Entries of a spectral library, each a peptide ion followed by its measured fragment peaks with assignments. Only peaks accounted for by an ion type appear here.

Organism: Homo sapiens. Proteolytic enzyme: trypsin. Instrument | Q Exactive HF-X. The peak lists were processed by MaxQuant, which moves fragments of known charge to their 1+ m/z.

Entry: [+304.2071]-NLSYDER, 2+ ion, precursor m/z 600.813
112.0873 5 (imm(R-17))
136.0758 8 (imm(Y))
157.1086 2 (y1-18)
158.0925 6 (y1-17)
175.1191 39 (y1)
217.0819 2 (DE-28 internal)
245.0768 2 (DE internal)
279.0977 2 (YD internal)
286.1511 5 (y2-18)
287.1352 7 (y2-17)
304.1617 100 (y2)
305.2144 4 (intact tag)
366.1283 1 (SYD internal)
402.1622 2 (y3-17)
419.1887 2 (y3)
419.2576 10 (b1)
504.3477 2 (a2)
532.3425 6 (b2)
619.3745 6 (b3)
669.2846 2 (y5)
782.3700 3 (y6)
782.4355 2 (b4)
897.4654 15 (b5)
Posterior probability: 99%

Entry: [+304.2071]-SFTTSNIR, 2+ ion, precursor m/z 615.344
112.0872 8 (imm(R-17))
120.0811 10 (imm(F))
158.0926 17 (y1-17)
175.1190 100 (y1)
271.1764 8 (y2-17)
288.2030 15 (y2)
305.2138 21 (intact tag)
385.2192 14 (y3-17)
392.2459 10 (b1)
489.2762 5 (y4)
539.3158 13 (b2)
590.3251 7 (y5)
622.3500 5 (b3-18)
640.3636 15 (b3)
691.3691 4 (y6)
741.4125 7 (b4)
810.4293 6 (b5-18)
828.4433 7 (b5)
838.4437 9 (y7)
942.4873 17 (b6)
1229.6787 100 (precursor)
Posterior probability: 99%